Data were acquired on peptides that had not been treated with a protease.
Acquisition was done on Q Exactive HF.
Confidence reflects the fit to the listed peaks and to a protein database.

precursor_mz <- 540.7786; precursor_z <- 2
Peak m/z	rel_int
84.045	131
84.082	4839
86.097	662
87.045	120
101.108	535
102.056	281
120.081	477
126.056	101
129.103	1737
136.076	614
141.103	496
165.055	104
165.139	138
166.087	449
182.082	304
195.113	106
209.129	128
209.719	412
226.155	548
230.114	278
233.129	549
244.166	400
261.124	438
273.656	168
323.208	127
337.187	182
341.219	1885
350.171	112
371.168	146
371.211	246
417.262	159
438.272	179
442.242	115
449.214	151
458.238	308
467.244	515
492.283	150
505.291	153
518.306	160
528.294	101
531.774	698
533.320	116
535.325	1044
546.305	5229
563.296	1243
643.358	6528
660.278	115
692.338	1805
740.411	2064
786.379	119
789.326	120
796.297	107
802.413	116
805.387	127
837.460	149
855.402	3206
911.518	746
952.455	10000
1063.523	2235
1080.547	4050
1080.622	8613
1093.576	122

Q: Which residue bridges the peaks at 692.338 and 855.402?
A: The spacing of 163.064 matches tyrosine (Y), whose residue mass is 163.063.

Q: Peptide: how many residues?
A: A total of 9 residues.

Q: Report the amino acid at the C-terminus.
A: Phenylalanine, written F.

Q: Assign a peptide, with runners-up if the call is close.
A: KPYEGRPSF 99%

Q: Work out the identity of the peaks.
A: 84.045 imm. E-H2O; 84.082 imm. K-NH3; 101.108 a1; 102.056 imm. E; 120.081 imm. F; 136.076 imm. Y; 166.087 y1; 209.129 b2-NH3; 226.155 b2; 350.171 y3; 371.211 b3-H2O; 458.238 b8++; 531.774 prec-H2O++; 563.296 y5; 692.338 y6; 855.402 y7; 952.455 y8; 1080.547 prec
Probably co-isolated: RIFEPPPPK, charge 2, m/z 540.81; its peaks: 244.166 y2; 341.219 y3; 417.262 b3; 438.272 y4; 535.325 y5; 546.305 b4; 643.358 b5; 740.411 b6; 837.460 b7